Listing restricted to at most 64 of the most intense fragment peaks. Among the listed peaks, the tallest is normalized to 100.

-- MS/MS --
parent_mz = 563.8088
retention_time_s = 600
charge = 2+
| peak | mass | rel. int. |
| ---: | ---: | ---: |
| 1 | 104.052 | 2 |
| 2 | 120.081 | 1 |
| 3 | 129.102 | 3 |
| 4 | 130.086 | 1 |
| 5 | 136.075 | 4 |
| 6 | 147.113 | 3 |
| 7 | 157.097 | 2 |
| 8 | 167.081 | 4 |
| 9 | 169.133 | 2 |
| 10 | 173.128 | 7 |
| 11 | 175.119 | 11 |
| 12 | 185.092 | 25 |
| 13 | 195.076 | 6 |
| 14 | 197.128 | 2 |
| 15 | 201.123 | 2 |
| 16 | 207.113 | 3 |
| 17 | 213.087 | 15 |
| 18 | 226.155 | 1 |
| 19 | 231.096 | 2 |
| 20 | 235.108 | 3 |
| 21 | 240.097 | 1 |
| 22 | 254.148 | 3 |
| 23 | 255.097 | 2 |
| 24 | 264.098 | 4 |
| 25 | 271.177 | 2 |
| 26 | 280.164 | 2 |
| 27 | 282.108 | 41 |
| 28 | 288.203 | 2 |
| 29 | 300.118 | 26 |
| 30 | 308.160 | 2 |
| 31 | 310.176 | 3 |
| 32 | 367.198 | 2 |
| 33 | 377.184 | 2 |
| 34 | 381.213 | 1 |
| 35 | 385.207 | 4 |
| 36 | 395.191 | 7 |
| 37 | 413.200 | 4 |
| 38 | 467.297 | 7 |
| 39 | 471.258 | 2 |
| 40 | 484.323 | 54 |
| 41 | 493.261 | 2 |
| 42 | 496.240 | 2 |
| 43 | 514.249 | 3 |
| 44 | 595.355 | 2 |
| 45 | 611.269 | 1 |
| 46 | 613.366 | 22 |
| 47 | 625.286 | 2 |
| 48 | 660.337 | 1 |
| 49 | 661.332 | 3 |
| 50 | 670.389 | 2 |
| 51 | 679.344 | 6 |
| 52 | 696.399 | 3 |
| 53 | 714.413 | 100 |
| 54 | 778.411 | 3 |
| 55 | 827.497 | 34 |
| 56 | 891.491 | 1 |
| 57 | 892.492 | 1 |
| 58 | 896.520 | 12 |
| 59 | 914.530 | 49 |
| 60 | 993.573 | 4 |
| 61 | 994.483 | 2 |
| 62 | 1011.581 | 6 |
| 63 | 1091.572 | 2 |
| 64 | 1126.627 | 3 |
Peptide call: DPSLTEPVIR, 99%
Mods: none
Calculated monoisotopic mass: 1125.6030 Da
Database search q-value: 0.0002
Observed mass: 1125.603 Da
Residues whose order the peaks leave open: P7-V8
Marked peaks: int PV-CO at 169.133 | int SL-CO at 173.128 | y1 at 175.119 | a2 at 185.092 | b2-H2O at 195.076 | int PV at 197.128 | int SL at 201.123 | b2 at 213.087 | int TE at 231.096 | y2-NH3 at 271.177 | b3-H2O at 282.108 | y2 at 288.203 | b3 at 300.118 | a4 at 385.207 | b4-H2O at 395.191 | b4 at 413.200 | y4-NH3 at 467.297 | y4 at 484.323 | b5-H2O at 496.240 | b5 at 514.249 | y5-H2O at 595.355 | y5 at 613.366 | b6-H2O at 625.286 | y6-H2O at 696.399 | y6 at 714.413 | y7 at 827.497 | y8-H2O at 896.520 | y8 at 914.530 | y9-H2O at 993.573 | y9 at 1011.581

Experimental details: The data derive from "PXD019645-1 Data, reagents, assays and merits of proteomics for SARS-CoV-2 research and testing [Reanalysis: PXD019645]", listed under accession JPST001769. The peptides result from digestion with trypsin. The instrument in this experiment was Orbitrap Fusion Lumos.